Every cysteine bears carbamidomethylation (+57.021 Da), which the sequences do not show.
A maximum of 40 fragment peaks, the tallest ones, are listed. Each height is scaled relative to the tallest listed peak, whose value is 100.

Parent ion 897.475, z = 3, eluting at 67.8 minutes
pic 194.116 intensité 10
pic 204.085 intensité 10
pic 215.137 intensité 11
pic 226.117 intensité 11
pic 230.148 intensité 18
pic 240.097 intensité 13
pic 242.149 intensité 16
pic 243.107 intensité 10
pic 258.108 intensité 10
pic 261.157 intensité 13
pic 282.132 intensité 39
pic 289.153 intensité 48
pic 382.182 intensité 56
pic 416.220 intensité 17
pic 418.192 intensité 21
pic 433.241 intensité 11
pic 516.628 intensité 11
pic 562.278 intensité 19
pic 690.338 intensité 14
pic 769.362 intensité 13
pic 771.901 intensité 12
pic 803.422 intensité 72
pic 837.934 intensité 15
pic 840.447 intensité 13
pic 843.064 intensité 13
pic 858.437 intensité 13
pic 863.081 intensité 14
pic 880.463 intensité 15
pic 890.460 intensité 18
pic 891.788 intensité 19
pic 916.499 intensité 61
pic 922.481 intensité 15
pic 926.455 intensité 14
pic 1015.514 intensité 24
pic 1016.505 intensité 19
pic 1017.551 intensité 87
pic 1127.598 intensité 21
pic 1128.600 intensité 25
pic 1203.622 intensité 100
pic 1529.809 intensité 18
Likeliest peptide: (+43.01)-FLEQQNKVLDTKWTLLQEQGTK
Estimated confidence: 80%
Not ruled out: FLEQQNK(+43.01)VLDTKWTLLQEQGTK (5%); something else (15%)
Peak annotations for the leading candidate:
1203.62	y10
1017.55	y9
803.42	y7
916.50	y8
891.79	precursor-NH3^3
562.28	y5
1529.81	y13-H2O
230.15	y2-H2O
416.22	y4-NH3
242.15	int. LQ
880.46	y15^2
690.34	y6
240.10	int. EQ-H2O
433.24	y4
215.14	int. TL
243.11	int. QN
258.11	int. EQ

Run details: The specimen is from Homo sapiens. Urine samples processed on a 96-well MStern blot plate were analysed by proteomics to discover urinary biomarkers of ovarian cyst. Urine proteins processed on an MStern blot membrane plate, digested, analysed by LC-MS/MS on a Q Exactive with a 75 min gradient in DDA mode, 4 ul injection. Sample details: material: urine; method: MStern blot, Q Exactive, 75 min gradient, DDA. The proteins had been digested by trypsin. For these spectra the fragmentation method was HCD.